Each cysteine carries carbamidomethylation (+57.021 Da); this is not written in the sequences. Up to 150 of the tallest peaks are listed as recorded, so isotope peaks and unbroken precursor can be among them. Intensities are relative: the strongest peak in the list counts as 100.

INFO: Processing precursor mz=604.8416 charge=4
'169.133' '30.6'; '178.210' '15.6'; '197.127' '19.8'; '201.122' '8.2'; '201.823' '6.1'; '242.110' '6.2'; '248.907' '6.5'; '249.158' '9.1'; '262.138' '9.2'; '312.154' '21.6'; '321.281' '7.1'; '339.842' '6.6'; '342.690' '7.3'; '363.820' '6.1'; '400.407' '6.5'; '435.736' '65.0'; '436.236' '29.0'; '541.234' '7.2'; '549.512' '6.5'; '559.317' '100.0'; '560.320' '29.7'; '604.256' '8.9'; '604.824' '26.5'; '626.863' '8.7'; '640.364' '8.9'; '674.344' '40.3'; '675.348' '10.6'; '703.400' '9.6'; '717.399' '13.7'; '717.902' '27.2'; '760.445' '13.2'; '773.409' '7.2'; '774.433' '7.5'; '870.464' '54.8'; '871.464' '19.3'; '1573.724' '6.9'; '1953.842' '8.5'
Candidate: YLKKVTVSTTTGPGIPVDPSVTR
Match probability: 90%
Elemental formula: C108H182N28O34
Theoretical neutral mass: 2415.3373 Da
Precursor mass error: -0.0 ppm
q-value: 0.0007
Order not fixed by the main ion series: Y1-G12, P13-G14, P19-R23
Ions assigned: 169.133 (internal-PV-CO) | 197.127 (internal-PV) | 201.122 (internal-VT) | 249.158 (a2) | 312.154 (internal-PVD) | 435.736 (y8(2+)) | 436.236 (y8(2+) M+1) | 559.317 (y5) | 560.320 (y5 M+1) | 640.364 (b12(2+)) | 674.344 (y6) | 675.348 (y6 M+1) | 717.399 (b14(2+)) | 773.409 (y7) | 870.464 (y8) | 871.464 (y8 M+1)

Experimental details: Organism of origin: Mycolicibacterium smegmatis. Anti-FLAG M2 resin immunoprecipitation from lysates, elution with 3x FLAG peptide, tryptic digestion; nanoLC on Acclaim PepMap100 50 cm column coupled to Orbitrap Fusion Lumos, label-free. The digest was prepared with trypsin. Which instrument and fragmentation? Orbitrap Fusion Lumos and HCD.